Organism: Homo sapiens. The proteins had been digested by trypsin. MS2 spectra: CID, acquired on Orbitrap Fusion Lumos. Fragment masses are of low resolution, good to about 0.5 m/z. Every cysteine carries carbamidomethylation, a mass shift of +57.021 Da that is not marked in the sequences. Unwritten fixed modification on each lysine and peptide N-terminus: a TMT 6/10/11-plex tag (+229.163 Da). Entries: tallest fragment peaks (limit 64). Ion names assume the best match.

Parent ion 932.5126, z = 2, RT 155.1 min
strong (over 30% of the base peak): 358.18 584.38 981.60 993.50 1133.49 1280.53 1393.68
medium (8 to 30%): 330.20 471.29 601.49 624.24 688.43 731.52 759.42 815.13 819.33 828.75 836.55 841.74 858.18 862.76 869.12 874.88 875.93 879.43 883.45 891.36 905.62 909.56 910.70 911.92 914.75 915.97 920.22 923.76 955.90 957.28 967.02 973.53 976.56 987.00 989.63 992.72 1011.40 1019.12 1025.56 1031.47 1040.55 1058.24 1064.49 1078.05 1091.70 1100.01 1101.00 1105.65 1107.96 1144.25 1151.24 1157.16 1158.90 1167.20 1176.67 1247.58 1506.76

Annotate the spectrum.
y11 1280.53; b3 584.38; y12 1393.68; y10 1133.49; b1 358.18; b2 471.29; y9 973.53; b8 1176.67; y13 1506.76; b9 1247.58; y6 688.43; b5 891.36; prec-H2O^2+ 923.76; b4 731.52; b7 1105.65; a1 330.20; y7 759.42

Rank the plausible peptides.
QLIFCTLAALAEER
Confidence in the match: very strong

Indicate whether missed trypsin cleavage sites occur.
No, none.

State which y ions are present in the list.
y6, y7, y9, y10, y11, y12 and y13.

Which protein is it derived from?
tRNA (guanine(27)-N(2))-dimethyltransferase (TRMT1L, Q7Z2T5), residues 261 to 274.